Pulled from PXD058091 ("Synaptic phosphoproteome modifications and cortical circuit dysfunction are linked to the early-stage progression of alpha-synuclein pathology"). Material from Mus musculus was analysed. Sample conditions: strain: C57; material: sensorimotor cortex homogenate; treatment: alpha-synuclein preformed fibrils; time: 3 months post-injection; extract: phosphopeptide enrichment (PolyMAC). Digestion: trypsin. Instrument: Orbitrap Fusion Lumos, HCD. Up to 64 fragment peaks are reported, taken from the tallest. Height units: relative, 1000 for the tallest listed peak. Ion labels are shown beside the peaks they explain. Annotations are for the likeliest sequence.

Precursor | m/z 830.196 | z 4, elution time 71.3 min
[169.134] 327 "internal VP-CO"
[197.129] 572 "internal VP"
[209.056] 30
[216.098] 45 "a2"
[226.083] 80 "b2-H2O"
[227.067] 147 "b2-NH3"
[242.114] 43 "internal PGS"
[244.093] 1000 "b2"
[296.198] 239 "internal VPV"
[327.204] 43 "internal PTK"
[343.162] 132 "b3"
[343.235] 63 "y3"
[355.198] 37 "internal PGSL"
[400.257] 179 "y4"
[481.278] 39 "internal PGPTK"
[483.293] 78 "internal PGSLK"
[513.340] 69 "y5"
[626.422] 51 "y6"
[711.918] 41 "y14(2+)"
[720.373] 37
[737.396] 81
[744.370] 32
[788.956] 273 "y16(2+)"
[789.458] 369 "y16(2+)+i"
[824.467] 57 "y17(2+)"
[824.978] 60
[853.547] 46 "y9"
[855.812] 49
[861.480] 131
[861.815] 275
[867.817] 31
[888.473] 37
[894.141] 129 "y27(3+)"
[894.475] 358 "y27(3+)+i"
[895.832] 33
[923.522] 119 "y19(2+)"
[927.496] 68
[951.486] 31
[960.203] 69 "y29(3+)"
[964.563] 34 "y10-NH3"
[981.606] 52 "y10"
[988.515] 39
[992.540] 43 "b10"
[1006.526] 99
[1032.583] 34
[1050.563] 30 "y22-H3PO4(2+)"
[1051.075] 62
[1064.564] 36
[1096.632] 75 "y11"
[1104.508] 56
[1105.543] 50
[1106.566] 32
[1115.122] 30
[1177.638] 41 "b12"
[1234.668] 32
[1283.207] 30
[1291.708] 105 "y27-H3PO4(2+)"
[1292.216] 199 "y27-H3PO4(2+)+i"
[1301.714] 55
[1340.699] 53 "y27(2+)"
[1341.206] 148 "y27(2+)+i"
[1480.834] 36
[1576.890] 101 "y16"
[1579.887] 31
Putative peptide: DQVPVVPGSLKGQS(ph)PTAPGPTKDQGAVLLGPVK
ID confidence: 98%
Modifications: phosphorylation on S14; Intensity explained: 78%; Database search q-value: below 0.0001; Order taken from the database: D1-Q2, P7-L10, K11-G12, Q13-S14, P15-T16, P18-G19, P20-K22, G25-V27, P31-K33